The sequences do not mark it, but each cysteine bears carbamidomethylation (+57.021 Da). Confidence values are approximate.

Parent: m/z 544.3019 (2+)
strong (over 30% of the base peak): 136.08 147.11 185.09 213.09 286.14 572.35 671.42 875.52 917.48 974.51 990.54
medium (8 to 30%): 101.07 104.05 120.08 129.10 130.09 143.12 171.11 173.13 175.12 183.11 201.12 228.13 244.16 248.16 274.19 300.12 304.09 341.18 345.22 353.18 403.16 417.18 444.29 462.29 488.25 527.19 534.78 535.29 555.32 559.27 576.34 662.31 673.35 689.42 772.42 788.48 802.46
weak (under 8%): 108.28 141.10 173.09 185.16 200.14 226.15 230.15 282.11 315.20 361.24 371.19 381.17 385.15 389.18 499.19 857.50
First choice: IGDMVQVAVR
Conf.: 99%
Molecular formula: C46H82N14O14S; Bonds covered: 9 of 9; Species: Marchantia polymorpha
Annotated peaks: 101.07 -> imm(Q) | 104.05 -> imm(M) | 143.12 -> a2+ | 171.11 -> b2+ | 175.12 -> y1+ | 200.14 -> internal-VQ-CO | 228.13 -> internal-VQ | 274.19 -> y2+ | 286.14 -> b3+ | 304.09 -> internal-GDM | 345.22 -> y3+ | 389.18 -> a4+ | 403.16 -> internal-GDMV | 417.18 -> b4+ | 444.29 -> y4+ | 535.29 -> precursor-H2O++ | 555.32 -> y5-NH3+ | 572.35 -> y5+ | 671.42 -> y6+ | 802.46 -> y7+ | 917.48 -> y8+ | 974.51 -> y9+

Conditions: Taxonomy: Marchantia polymorpha. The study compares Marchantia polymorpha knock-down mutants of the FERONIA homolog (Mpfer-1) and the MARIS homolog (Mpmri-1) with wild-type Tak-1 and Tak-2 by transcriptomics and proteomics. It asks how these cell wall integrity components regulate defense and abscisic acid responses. Experimental condition: run type: fraction series; material: thallus with rhizoids; pooled conditions: Tak-1, Tak-2, Mpfer-1, Mpmri-1; extract: strong cation exchange fractionation; fraction: SCX fraction 5. Digestion: trypsin. Instrument: Q Exactive Plus; fragmentation: HCD.